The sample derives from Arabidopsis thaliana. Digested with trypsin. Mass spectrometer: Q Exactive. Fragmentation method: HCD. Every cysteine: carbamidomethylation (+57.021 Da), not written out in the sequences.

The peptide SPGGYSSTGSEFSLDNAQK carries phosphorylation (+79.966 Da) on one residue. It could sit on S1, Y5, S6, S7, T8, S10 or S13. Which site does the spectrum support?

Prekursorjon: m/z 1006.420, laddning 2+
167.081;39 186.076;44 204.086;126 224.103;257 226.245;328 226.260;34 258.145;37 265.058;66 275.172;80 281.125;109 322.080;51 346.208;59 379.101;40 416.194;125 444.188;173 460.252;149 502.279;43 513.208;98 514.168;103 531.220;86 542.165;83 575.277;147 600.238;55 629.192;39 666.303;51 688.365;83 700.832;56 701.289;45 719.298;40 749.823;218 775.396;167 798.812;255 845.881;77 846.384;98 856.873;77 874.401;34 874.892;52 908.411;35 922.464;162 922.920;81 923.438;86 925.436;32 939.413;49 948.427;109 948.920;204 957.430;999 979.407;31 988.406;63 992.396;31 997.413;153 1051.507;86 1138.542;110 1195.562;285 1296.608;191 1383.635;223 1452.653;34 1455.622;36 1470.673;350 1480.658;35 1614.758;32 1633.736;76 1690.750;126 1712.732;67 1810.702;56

Position of the modification: S1. Written out: S[Phospho]PGGYSSTGSEFSLDNAQK. Judged by y16^2 at 845.881, y18^2 at 922.920 and y16 at 1690.750, the fit is to S1 and not to Y5. A modification at S1 accounts for b5 at 542.165, y14 at 1470.673 and y16 at 1690.750, whereas one at S6 does not. What is seen for y13 at 1383.635, y14 at 1470.673 and y16 at 1690.750 fits S1 and does not fit S7.

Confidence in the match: 0.99
Explained peaks: 957.430 = prec-H3PO4^2 | 1470.673 = y14 | 1195.562 = y11 | 224.103 = b3-H3PO4 | 1383.635 = y13 | 1296.608 = y12 | 444.188 = b5-H3PO4 | 775.396 = y7 | 922.464 = y8 | 997.413 = prec-H2O^2 | 460.252 = y4 | 575.277 = y5 | 1690.750 = y16 | 1138.542 = y10 | 281.125 = b4-H3PO4 | 514.168 = a5 | 846.384 = y16^2 isotope | 531.220 = b6-H3PO4 | 1051.507 = y9 | 542.165 = b5 | 688.365 = y6 | 922.920 = y18^2 | 275.172 = y2 | 845.881 = y16^2 | 1633.736 = y15 | 265.058 = b2 | 346.208 = y3 | 322.080 = b3 | 719.298 = b8-H3PO4 | 379.101 = b4 | 167.081 = b2-H3PO4 | 629.192 = b6 | 258.145 = y2-NH3 | 1452.653 = y14-H2O | 874.401 = y17^2 | 992.396 = b11-H3PO4